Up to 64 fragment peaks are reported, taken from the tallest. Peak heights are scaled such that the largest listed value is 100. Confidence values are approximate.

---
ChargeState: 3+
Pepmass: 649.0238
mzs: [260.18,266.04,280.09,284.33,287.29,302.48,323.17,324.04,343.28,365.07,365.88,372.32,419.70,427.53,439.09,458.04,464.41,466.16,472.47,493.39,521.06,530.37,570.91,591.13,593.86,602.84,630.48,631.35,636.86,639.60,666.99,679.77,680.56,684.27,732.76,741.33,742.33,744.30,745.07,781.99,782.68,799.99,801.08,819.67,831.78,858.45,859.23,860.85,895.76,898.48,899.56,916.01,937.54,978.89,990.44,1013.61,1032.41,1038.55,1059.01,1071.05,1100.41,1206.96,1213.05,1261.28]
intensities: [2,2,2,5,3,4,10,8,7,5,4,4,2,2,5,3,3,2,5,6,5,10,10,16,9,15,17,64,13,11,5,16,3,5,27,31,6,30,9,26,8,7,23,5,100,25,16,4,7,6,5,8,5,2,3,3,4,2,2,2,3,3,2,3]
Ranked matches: {"[Acetyl]-LQVVLEHM[Oxidation]PVGPDAILR": "70%"}
Observed mass: 1944.050 Da
Ion assignments:
472.47	y4
684.27	y6
741.33	y7
937.54	y9
732.76	y13(2+)
781.99	y14(2+)
831.78	y15(2+)
895.76	y16(2+)
284.33	b2
631.35	b11(2+)
679.77	b12(2+)
464.41	b4-H2O
593.86	b10-H2O(2+)
742.33	y7+i

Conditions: The sample under study is from Homo sapiens. The sample was digested using trypsin. Fragments were measured at unit resolution, so match them within 0.5 m/z.